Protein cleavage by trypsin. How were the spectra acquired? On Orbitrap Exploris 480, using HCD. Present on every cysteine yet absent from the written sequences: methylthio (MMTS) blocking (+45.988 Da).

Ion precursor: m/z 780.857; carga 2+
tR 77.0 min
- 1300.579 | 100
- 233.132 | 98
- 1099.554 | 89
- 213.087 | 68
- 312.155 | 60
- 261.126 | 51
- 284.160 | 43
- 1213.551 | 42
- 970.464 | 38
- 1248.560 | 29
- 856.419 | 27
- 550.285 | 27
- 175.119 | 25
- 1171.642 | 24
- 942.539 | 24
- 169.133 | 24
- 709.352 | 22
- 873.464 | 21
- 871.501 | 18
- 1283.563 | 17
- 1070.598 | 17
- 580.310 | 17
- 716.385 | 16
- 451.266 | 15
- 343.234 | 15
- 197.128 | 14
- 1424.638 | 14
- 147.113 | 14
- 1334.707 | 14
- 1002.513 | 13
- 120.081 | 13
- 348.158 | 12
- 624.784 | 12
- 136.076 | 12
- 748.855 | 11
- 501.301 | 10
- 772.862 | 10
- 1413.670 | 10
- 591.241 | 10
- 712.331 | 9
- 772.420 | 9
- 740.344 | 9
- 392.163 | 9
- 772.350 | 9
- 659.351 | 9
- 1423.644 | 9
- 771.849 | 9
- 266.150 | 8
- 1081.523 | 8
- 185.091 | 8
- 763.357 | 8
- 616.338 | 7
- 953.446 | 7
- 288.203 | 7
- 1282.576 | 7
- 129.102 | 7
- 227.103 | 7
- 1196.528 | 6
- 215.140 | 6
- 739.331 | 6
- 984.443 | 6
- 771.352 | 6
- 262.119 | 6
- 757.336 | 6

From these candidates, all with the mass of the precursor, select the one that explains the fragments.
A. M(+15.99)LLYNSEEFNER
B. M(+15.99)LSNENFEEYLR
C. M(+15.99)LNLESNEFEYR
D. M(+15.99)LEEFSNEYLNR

B, sequence M(+15.99)LSNENFEEYLR.

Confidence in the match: firm
Peaks accounted for: imm. F 120.081, imm. Y 136.076, y1 175.119, b2-CH4SO 197.128, a2 233.132, b2 261.126, int(NF) 262.119, b3-CH4SO 284.160, y2 288.203, b3 348.158, y3 451.266, y4 580.310, b5 591.241, y5 709.352, p-CH4SO++ 748.855, p-H2O++ 771.849, p-H2O++ 13C 772.350, y6 856.419, y7 970.464, y9-NH3 1196.528, y9 1213.551, y10-H2O 1282.576, y10-NH3 1283.563, y10 1300.579, y11 1413.670